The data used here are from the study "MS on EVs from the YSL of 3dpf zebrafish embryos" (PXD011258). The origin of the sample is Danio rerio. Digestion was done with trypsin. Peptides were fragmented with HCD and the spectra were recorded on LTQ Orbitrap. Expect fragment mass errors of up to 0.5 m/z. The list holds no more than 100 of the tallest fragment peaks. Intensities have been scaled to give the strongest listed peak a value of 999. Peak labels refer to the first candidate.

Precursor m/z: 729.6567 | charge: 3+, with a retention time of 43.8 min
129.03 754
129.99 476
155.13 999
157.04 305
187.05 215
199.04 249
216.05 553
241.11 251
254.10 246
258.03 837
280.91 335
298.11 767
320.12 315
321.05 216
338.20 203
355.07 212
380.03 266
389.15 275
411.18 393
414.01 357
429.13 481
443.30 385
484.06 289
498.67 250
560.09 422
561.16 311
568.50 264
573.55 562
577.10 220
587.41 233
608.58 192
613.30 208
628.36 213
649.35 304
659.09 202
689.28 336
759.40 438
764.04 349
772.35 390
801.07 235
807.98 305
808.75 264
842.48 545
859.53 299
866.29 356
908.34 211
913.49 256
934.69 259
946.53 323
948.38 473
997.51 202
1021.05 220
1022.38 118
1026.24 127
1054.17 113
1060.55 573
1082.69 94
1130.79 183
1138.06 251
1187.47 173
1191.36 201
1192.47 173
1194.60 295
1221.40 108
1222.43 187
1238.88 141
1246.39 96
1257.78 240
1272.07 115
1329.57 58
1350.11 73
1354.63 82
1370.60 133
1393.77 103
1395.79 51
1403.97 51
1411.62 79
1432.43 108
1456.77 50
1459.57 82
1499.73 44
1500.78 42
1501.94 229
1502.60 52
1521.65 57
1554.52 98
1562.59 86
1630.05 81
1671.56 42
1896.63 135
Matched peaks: 129.03: y1-H2O; 280.91: b4²⁺; 298.11: b2; 389.15: y3; 411.18: b3-H2O; 429.13: b3; 443.30: y12³⁺ or y4-NH3; 498.67: y9²⁺; 560.09: b4; 573.55: y5; 587.41: b10-H2O²⁺ or y16³⁺; 759.40: b6; 772.35: b13²⁺; 807.98: b14²⁺; 842.48: y8-NH3 or b7-H2O; 859.53: y8; 913.49: b8-H2O; 1021.05: b18²⁺; 1060.55: b9; 1191.36: b10; 1192.47: b10 M+1; 1411.62: y13-NH3; 1456.77: b12; 1499.73: y14; 1500.78: y14 M+1
Proposed peptide: HC[Carbamidomethyl]MMQATAEMHQSALANQK (almost certain, 99%)
PTMs: carbamidomethylation on C2; Chemical formula: C87H143N29O29S4; Theoretical neutral mass: 2185.9489 Da; Error: -0.3 ppm; Share of listed intensity explained: 37%; Backbone bonds with an ion: 13 of 18; Taxon: Danio rerio